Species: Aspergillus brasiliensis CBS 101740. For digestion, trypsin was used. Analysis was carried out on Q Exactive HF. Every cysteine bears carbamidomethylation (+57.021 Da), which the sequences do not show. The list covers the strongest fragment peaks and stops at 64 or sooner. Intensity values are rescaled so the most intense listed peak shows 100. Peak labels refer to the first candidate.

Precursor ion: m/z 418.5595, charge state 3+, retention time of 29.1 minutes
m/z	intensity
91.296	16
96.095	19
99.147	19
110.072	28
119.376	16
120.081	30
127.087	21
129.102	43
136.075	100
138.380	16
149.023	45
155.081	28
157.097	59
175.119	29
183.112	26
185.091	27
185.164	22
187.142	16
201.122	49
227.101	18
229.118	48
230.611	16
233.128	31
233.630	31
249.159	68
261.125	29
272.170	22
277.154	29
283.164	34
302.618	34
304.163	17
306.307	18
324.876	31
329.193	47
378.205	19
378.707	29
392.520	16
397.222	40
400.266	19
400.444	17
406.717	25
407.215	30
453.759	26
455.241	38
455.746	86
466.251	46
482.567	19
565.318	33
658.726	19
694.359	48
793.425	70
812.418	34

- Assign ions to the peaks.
  y1 +R 175.119; y2 +P 272.170; y3 +G 329.193; y4 +H 466.251; y4++ 233.630; y5 +V 565.318; y5++ 283.164; y6 +E 694.359; y7 +V 793.425; y7++ 397.222; y8++ +I 453.759; b2 +SP 185.091; a2 157.097; imm. H 110.072; imm. Y 136.075

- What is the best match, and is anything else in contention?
  - SPYIVEVHGPR (prob. 0.99)

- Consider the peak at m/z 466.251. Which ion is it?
  m/z 466.251 is due to y4, that is, the last 4 residues (HGPR), charge 1+.

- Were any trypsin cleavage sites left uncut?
  Count: 0.